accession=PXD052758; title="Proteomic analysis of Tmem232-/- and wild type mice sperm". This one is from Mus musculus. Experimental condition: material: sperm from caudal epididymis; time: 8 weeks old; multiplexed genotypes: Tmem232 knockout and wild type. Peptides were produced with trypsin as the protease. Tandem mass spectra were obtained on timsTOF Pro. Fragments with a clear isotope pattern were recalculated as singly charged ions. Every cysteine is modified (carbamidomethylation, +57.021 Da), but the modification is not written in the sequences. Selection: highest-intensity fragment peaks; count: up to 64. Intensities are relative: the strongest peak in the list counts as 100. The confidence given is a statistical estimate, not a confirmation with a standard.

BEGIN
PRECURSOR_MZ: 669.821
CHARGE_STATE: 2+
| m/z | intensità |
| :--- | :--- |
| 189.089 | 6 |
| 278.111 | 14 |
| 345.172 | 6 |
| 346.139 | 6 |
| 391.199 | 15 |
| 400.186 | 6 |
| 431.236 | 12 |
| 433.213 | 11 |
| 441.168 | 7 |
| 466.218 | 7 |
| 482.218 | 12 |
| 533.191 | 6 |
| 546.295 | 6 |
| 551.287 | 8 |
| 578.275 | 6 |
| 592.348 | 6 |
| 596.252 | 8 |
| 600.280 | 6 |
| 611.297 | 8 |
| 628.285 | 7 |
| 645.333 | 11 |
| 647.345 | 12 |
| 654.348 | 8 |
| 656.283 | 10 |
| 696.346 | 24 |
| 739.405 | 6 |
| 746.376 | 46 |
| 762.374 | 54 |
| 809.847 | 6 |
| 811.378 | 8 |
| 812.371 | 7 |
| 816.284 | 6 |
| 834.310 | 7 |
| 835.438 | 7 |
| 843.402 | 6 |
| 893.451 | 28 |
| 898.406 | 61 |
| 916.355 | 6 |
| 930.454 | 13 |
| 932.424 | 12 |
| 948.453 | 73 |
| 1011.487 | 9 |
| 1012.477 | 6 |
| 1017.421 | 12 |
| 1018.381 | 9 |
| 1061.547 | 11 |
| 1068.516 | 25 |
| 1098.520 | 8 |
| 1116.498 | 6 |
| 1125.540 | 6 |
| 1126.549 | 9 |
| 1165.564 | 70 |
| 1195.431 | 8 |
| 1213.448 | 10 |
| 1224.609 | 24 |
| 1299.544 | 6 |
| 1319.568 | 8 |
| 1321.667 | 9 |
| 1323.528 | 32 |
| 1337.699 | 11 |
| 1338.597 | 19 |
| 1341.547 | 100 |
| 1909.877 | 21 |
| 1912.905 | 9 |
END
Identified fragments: 433.213: y4; 546.295: y5; 647.345: y6; 762.374: y7; 948.453: y8; 1061.547: y9; 1224.609: y10; 278.111: b2; 391.199: b3; 930.454: y8-H2O; 466.218: y8-NH3(2+)
First choice: NYIWN(deam)TLNSGR (confident)
Modified residues: deamidation on N5; Monoisotopic mass: 1337.6364 Da; Backbone bonds with an ion: 7 of 10; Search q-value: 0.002; Organism: Mus musculus; Measured neutral mass: 1337.627 Da